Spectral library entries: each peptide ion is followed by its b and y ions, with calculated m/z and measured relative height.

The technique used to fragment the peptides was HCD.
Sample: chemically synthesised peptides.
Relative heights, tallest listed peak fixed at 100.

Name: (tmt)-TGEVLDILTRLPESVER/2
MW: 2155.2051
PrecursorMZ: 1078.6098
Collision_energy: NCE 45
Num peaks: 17
175.119 78 y1
304.162 9 y2
331.218 30 b1
388.239 21 b2
403.230 6 y3
490.262 29 y4
517.282 100 b3
616.350 41 b4
656.883 8 y11 2+
716.357 19 y6
729.434 15 b5
829.441 12 y7
844.461 86 b6
913.505 3 y16 2+
957.545 16 b7
1070.630 6 b8
1171.677 2 b9

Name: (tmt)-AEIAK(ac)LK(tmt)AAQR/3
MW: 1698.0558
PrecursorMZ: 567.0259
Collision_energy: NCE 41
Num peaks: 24
175.119 100 y1
301.207 42 b1
303.178 10 y2
374.215 17 y3
392.742 8 b5 2+
401.758 6 y5 2+
430.250 91 b2
445.252 36 y4
458.301 9 y6 2+
543.334 63 b3
578.872 19 y8 2+
614.371 46 b4
627.913 62 b7 2+
635.414 31 y9 2+
663.431 41 b8 2+
698.950 22 b9 2+
699.935 25 y10 2+
762.979 35 b10 2+
784.477 58 b5
802.510 16 y5
897.561 19 b6
915.594 22 y6
1085.699 8 y7
1156.736 19 y8

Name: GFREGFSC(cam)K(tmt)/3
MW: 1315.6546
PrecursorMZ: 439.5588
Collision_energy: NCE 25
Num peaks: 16
205.097 3 b2
268.657 34 y2 2+
312.173 28 y3 2+
347.669 4 b6 2+
361.198 7 b3
376.276 100 y1
385.707 13 y4 2+
391.185 11 b7 2+
471.200 3 b8 2+
490.241 5 b4
536.306 75 y2
547.262 14 b5
556.790 19 y7 2+
623.338 40 y3
694.331 48 b6
781.363 24 b7

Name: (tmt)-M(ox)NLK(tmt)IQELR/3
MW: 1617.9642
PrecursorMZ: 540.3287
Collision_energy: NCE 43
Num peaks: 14
175.119 69 y1
288.203 100 y2
377.206 2 b1
417.246 4 y3
481.299 11 b4 2+
491.249 3 b2
508.327 6 y6 2+
537.841 3 b5 2+
545.304 7 y4
564.869 5 y7 2+
601.870 2 b6 2+
621.890 20 y8 2+
658.388 7 y5
666.391 2 b7 2+

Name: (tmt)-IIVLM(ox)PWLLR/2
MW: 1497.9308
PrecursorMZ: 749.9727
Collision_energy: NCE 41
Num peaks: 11
175.119 65 y1
288.203 9 y2
343.254 100 b1
401.287 8 y3
456.338 76 b2
555.407 81 b3
587.366 2 y4
668.491 68 b4
684.419 34 y5
815.526 16 b5
1156.691 1 y9

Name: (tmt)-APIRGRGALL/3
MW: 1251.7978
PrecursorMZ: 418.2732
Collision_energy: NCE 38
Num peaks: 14
132.102 50 y1
245.186 11 y2
301.207 100 b1
334.226 12 b4 2+
371.738 3 y7 2+
398.260 11 b2
440.788 2 b6 2+
469.298 8 b7 2+
476.806 30 y9 2+
504.817 6 b8 2+
511.344 16 b3
561.359 3 b9 2+
586.367 23 y6
937.589 3 b7

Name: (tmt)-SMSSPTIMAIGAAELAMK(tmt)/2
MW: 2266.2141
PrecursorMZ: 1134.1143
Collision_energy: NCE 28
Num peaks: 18
376.276 50 y1
448.243 33 b2
507.316 61 y2
535.275 28 b3
578.353 28 y3
622.307 89 b4
691.437 39 y4
891.517 22 y6
933.491 50 b7
962.554 22 y7
1019.576 100 y8
1064.532 67 b8
1135.569 56 b9
1203.697 61 y10
1248.653 83 b10
1334.737 61 y11
1376.712 28 b12
1645.922 33 y14

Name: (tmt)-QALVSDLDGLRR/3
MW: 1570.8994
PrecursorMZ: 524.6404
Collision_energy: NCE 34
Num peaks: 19
175.119 14 y1
251.166 100 y4 2+
308.680 2 y5 2+
358.229 7 b1
365.222 61 y6 2+
422.735 2 y7 2+
429.266 14 b2
466.251 2 y8 2+
501.326 5 y4
515.786 2 y9 2+
542.350 23 b3
572.328 2 y10 2+
607.846 5 y11 2+
616.353 2 y5
641.418 9 b4
699.401 6 b11 2+
728.450 2 b5
843.477 16 b6
1071.588 8 b8

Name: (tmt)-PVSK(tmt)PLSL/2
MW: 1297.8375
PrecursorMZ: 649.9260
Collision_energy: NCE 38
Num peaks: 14
132.102 2 y1
219.134 4 y2
327.223 4 b1
426.291 42 b2
429.271 19 y4
435.794 100 b4 2+
484.321 11 b5 2+
513.323 28 b3
540.863 66 b6 2+
584.379 54 b7 2+
786.529 17 y5
870.581 7 b4
873.561 40 y6
972.629 13 y7

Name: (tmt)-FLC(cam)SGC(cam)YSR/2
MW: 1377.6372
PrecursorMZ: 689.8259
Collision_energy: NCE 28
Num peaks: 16
175.119 76 y1
262.151 12 y2
377.239 100 b1
425.214 10 y3
490.323 48 b2
585.245 5 y4
642.266 13 y5
650.353 28 b3
729.298 24 y6
737.385 14 b4
794.407 24 b5
889.329 34 y7
954.438 35 b6
1002.413 42 y8
1117.501 14 b7
1204.533 15 b8

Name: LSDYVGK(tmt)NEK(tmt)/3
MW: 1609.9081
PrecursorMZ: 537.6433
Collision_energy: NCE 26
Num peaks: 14
201.123 6 b2
316.150 10 b3
376.276 9 y1
479.214 6 b4
488.813 7 y4 2+
496.784 3 b7 2+
505.318 4 y2
517.324 100 y5 2+
566.858 44 y6 2+
578.282 5 b5
619.361 14 y3
648.390 16 y7 2+
705.903 26 y8 2+
749.419 21 y9 2+

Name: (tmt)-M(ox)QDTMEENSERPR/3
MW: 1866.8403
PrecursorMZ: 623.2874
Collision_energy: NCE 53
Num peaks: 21
136.589 1 y2 2+
175.119 74 y1
214.640 16 y3 2+
272.172 100 y2
279.161 3 y4 2+
322.677 6 y5 2+
377.206 14 b1
379.699 14 y6 2+
428.273 11 y3
444.220 9 y7 2+
505.264 5 b2
508.741 4 y8 2+
574.262 9 y9 2+
620.291 10 b3
624.786 6 y10 2+
644.347 3 y5
721.339 5 b4
758.390 4 y6
887.433 2 y7
981.422 3 b6
1016.476 2 y8

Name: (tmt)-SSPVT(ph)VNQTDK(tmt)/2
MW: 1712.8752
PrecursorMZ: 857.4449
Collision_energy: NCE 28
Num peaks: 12
317.202 16 b1
376.276 100 y1
404.234 49 b2
491.303 9 y2
592.350 14 y3
600.355 23 b4
720.409 13 y4
834.452 55 y5
933.520 43 y6
1114.534 9 y7
1310.656 11 y9
1338.614 9 b10